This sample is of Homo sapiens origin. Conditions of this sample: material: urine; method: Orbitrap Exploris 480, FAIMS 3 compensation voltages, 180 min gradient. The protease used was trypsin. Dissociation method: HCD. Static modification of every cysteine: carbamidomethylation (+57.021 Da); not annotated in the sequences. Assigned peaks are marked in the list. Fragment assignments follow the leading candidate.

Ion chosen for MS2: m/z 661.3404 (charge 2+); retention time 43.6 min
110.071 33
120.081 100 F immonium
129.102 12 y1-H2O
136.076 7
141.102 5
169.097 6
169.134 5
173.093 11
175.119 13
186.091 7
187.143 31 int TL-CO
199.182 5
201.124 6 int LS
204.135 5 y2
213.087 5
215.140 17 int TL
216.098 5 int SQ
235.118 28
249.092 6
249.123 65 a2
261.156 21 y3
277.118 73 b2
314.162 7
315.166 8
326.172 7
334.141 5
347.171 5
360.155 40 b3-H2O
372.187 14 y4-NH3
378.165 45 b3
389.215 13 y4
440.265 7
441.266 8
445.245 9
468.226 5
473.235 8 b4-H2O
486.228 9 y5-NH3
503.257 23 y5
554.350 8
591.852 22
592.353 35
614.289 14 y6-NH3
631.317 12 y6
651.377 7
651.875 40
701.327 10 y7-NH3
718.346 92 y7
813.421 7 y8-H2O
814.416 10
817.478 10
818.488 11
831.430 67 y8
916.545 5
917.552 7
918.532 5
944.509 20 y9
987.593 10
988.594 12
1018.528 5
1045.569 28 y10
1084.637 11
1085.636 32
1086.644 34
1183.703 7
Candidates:
#1 FETLLSQNQGGK (prob. 99%)
Modifications: none; Molecular formula: C57H92N16O20; Precursor mass error: -0.9 ppm; Cleavages seen: 9 of 11; From protein: Glutathione S-transferase P (GSTP1, P09211); Position in protein: 130-141